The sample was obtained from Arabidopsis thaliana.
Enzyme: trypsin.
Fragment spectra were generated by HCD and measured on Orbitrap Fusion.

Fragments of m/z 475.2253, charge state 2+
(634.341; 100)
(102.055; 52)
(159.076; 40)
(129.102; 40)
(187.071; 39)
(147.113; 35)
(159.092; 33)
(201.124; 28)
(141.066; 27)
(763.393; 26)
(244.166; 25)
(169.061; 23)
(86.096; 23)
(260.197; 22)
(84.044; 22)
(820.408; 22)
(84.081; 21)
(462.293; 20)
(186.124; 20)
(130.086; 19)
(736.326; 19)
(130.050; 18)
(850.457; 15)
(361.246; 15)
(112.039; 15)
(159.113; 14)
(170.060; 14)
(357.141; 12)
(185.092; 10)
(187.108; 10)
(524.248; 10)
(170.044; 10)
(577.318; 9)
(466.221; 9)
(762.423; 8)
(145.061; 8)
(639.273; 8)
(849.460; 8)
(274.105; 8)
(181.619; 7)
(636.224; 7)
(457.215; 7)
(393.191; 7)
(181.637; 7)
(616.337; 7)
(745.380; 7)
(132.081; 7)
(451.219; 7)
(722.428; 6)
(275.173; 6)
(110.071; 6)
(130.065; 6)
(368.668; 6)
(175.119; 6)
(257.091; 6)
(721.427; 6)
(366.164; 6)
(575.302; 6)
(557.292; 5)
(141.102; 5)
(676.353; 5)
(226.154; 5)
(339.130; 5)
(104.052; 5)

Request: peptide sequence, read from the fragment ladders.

The precursor at m/z 475.2253 with charge 2+ has a neutral mass of 948.436 Da.

y series, C-terminal residue first, counted from water plus a proton (19.018):
y1 147.113: +128.095 = K
y2 260.197: +113.084 = L/I
y3 361.246: +101.049 = T
y4 462.293: +101.047 = T
y5 577.318: +115.025 = D
y6 634.341: +57.023 = G
y? 820.408: +186.067 = possibly W, or A + D, or E + G
Last y -> MH+ (whole peptide): 129.04 = tentatively E

From a start of one proton (1.007), the b ions read from the N-terminal end:
b1 130.050: +129.043 = tentatively E
b2 187.071: +57.021 = G

Joining the ladders at b 187.071 and y 634.341: 129.04 = E

From these steps alone: {129.043}GEGDTTLK. L = Leu or Ile.

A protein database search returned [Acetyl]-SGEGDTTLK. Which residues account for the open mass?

[Acetyl]-S accounts for the 129.043 gap (calc. 129.043).
Total: 948.440 Da calculated, 948.436 Da from the precursor.

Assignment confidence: firm, 99%
Ion assignments:
84.044	imm E-H2O
84.081	imm K-NH3
86.096	imm L/I
102.055	a1
129.102	y1-H2O
130.050	b1
130.086	y1-NH3
147.113	y1
159.076	a2
169.061	b2-H2O
187.071	b2
260.197	y2
274.105	internal-GDT
361.246	y3
462.293	y4
466.221	precursor-H2O²⁺
577.318	y5
616.337	y6-H2O
634.341	y6
745.380	y7-H2O
820.408	y8